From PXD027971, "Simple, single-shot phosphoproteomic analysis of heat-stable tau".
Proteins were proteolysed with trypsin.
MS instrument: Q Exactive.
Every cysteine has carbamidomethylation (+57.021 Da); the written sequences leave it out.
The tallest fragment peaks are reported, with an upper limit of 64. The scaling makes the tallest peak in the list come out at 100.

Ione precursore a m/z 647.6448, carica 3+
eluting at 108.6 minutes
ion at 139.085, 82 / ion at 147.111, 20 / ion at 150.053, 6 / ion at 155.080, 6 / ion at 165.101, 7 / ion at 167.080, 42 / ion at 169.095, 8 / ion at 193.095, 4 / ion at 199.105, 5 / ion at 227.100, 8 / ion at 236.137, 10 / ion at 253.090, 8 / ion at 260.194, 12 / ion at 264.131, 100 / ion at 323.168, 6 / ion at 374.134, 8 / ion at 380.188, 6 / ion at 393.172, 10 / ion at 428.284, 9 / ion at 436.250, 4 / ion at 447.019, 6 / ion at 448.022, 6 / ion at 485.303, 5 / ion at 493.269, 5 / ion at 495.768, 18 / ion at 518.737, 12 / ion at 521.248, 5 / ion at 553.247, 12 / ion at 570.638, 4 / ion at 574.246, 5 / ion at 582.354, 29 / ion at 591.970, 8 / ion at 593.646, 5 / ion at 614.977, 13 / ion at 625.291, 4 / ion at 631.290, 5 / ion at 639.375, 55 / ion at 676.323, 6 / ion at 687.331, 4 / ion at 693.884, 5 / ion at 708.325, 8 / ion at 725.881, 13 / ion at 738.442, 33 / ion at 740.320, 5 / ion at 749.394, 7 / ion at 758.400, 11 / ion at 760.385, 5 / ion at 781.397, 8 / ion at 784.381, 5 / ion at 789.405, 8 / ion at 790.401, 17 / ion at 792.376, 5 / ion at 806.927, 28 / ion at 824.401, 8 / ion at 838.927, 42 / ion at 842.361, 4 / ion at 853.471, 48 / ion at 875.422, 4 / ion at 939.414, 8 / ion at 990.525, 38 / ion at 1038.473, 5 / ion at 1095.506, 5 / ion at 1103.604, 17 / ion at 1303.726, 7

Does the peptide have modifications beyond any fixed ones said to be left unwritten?
Yes, specifically phosphorylation on S1 and oxidation on M5.

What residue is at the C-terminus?
K, lysine.

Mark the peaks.
mz,ion
147.111,y1
155.080,int GP
167.080,b2-H3PO4
169.095,int PA
199.105,int PE-CO
227.100,int PE
253.090,int HD
260.194,y2
264.131,b3-H3PO4
323.168,int PGPA
374.134,int PEM[+15.9949]
393.172,b4-H3PO4
428.284,y4
436.250,int PGPAI
485.303,y5
495.768,y10++
553.247,b10-H3PO4++
574.246,int PEM[+15.9949]SL
582.354,y6
591.970,y17+++
614.977,precursor-H3PO4+++
631.290,b12-H3PO4++
639.375,y7
687.331,int PEM[+15.9949]SLL
693.884,y14-CH4SO++
708.325,b14-H3PO4++
725.881,y14++
738.442,y8
740.320,b7-H3PO4
758.400,y15-CH4SO++
781.397,y15-H2O++
790.401,y15++
792.376,b16-H3PO4++
806.927,y16-CH4SO++
838.927,y16++
853.471,y9
990.525,y10
1103.604,y11
1303.726,y13

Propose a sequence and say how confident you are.
S[+79.9663]PPEM[+15.9949]SLLHDVGPGPAIK (very high)